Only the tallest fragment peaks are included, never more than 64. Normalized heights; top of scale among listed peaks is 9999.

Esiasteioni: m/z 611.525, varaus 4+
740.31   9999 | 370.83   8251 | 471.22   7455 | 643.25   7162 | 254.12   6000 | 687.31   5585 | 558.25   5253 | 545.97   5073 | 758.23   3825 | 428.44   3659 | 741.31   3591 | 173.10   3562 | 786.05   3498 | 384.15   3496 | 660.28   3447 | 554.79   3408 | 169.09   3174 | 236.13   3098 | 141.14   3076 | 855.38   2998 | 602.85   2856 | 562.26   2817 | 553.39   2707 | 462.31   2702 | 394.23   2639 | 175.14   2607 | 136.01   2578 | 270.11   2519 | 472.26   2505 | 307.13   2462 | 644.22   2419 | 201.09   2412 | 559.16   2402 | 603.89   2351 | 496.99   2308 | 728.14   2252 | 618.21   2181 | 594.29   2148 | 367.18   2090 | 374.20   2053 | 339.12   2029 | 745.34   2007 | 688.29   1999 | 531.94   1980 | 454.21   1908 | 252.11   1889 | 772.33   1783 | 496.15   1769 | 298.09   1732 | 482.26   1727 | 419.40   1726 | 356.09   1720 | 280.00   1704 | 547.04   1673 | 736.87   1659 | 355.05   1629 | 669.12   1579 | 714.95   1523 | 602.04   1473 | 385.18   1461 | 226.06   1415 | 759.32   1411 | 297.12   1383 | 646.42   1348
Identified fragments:
| m/z | ion |
|---|---|
| 175.14 | y1 +R |
| 374.20 | y3 +AQ |
| 471.22 | y4 +P |
| 558.25 | y5 +S |
| 687.31 | y6 +E |
| 758.23 | y7 +A |
| 855.38 | y8 +P |
| 254.12 | b2 +RP |
| 660.28 | b11++ |
| 454.21 | y4-NH3 |
| 307.13 | b3-H2O |
| 394.23 | b4-H3PO4 |
| 745.34 | b7-H3PO4 |
| 554.79 | b10-H3PO4++ |
| 297.12 | a3 |
| 236.13 | b2-H2O or y4++ |
| 472.26 | y4 iso1 |
| 559.16 | y5 iso1 |
| 688.29 | y6 iso1 |
| 759.32 | y7 iso1 |
Leading candidate: RPAS[+79.9663]PSS[+79.9663]PEHLPATPAESPAQR
Estimated confidence: likely, 70%
Alternative assignments: RPAS[+79.9663]PS[+79.9663]SPEHLPATPAESPAQR [long shot, 20%]; RPASPS[+79.9663]S[+79.9663]PEHLPATPAESPAQR [long shot, 5%]
From protein: Sin3 histone deacetylase corepressor complex component SDS3 (Suds3, Q8BR65)
Precursor neutral mass: 2442.071 Da

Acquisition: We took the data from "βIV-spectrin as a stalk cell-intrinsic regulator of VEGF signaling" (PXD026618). The sample was obtained from Mus musculus. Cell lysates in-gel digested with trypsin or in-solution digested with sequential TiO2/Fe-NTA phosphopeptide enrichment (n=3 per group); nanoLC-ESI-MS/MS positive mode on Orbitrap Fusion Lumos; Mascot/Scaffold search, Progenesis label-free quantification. Experimental condition: material: endothelial cells; extract: phosphopeptide enrichment, TiO2. Measured on Orbitrap Fusion Lumos. Expect fragment mass errors of up to 0.5 m/z.